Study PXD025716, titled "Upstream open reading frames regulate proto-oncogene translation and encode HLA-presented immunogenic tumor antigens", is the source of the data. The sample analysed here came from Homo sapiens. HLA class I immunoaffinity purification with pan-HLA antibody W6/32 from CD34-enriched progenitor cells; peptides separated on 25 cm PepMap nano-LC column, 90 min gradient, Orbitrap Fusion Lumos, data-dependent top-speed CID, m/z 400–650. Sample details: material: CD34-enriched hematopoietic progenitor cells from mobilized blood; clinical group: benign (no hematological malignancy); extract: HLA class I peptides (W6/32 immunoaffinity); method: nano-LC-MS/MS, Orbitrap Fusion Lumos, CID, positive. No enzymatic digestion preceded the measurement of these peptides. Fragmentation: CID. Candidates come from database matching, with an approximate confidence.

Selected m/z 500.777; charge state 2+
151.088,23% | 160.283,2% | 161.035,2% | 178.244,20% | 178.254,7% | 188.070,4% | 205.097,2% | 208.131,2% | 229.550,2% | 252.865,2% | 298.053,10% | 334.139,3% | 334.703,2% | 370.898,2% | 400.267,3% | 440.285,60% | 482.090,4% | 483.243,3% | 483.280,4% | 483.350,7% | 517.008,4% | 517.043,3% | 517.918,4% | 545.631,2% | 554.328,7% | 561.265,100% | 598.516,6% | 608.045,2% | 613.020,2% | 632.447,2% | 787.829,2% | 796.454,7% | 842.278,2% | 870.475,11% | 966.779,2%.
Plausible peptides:
1. GVIGINIEW [probable, 95%]
Monoisotopic mass: 999.5389 Da | Protein match: P2X purinoceptor 5 (P2RX5, Q93086) | Observed mass: 999.539 Da
Peak assignments:
151.088,23% = ? | 160.283,2% = ? | 161.035,2% = ? | 178.244,20% = ? | 178.254,7% = ? | 188.070,4% = ? | 205.097,2% = y1 | 208.131,2% = ? | 229.550,2% = ? | 252.865,2% = ? | 298.053,10% = ? | 334.139,3% = y2 | 334.703,2% = ? | 370.898,2% = ? | 400.267,3% = ? | 440.285,60% = b5 | 482.090,4% = ? | 483.243,3% = ? | 483.280,4% = ? | 483.350,7% = ? | 517.008,4% = ? | 517.043,3% = ? | 517.918,4% = ? | 545.631,2% = ? | 554.328,7% = b6 | 561.265,100% = y4 | 598.516,6% = ? | 608.045,2% = ? | 613.020,2% = ? | 632.447,2% = ? | 787.829,2% = ? | 796.454,7% = b8 | 842.278,2% = ? | 870.475,11% = ? | 966.779,2% = ?.